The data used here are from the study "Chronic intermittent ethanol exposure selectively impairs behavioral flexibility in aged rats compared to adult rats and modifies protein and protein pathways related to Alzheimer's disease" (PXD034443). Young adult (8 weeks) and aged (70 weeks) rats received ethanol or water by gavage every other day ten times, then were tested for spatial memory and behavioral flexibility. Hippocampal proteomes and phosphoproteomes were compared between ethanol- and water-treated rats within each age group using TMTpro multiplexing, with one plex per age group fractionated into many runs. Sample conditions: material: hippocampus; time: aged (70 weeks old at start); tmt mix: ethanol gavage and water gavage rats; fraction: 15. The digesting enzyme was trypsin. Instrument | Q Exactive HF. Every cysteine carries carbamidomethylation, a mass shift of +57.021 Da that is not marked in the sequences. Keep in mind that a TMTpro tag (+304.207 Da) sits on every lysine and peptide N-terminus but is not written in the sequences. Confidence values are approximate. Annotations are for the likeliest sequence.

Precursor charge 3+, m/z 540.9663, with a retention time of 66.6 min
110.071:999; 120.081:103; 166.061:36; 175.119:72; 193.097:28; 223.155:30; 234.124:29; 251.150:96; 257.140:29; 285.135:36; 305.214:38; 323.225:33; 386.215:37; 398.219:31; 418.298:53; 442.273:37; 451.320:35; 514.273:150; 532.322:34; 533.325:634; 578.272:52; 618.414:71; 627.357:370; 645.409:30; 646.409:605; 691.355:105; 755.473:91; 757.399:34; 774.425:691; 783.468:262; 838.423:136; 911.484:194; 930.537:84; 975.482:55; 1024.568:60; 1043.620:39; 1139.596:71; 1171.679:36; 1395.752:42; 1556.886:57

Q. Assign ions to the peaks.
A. 110.071 immonium H, 120.081 immonium F, 175.119 y1, 223.155 LH-CO internal, 251.150 LH internal, 257.140 HF-CO internal, 285.135 HF internal, 305.214 whole tag, 386.215 y3-CH4SO, 398.219 LHF internal, 418.298 b1, 514.273 y4-CH4SO, 533.325 b2, 578.272 y4, 618.414 a3, 627.357 y5-CH4SO, 646.409 b3, 691.355 y5, 755.473 a4, 774.425 y6-CH4SO, 783.468 b4, 838.423 y6, 911.484 y7-CH4SO, 930.537 b5, 975.482 y7, 1024.568 y8-CH4SO, 1043.620 b6, 1139.596 y9-CH4SO, 1171.679 b7

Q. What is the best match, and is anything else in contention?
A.
- IDLHFLQQM(ox)R	almost certain, 99%